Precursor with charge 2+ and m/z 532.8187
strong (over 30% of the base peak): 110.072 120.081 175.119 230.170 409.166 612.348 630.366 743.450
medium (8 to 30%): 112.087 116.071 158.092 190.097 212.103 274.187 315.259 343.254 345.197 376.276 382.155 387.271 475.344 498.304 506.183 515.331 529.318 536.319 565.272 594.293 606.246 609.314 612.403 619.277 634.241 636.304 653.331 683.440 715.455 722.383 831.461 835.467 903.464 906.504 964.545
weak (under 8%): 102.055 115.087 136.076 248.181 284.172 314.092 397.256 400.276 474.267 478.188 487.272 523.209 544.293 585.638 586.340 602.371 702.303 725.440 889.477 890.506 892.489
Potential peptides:
  [TMT6plex]-IGETLFR (99%)
Mods: a TMT 6/10/11-plex tag on the N-terminus; Molecular formula: C46[13C]4H82N11[15N]O13; Calculated mass: 1063.6229 Da; Intensity explained: 42%; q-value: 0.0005; Observed mass: 1063.623 Da
Fragment annotation: 102.055 immonium E, 112.087 immonium R-17, 120.081 immonium F, 158.092 y1-17, 175.119 y1, 230.170 whole tag, 315.259 a1, 343.254 b1, 400.276 b2, 529.318 b3, 536.319 y4, 602.371 a4, 630.366 b4, 715.455 a5, 722.383 y6, 725.440 b5-18, 743.450 b5

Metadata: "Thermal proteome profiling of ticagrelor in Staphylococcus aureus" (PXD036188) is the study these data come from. Taxonomy: Staphylococcus aureus. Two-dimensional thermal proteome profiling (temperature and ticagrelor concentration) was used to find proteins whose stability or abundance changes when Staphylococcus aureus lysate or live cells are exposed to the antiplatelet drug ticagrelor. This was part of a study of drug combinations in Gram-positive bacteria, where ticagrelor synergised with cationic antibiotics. Conditions of this sample: tmt mix: ticagrelor doses and temperatures (2D thermal proteome profiling). Protein digestion was performed with trypsin. Recorded on Q Exactive.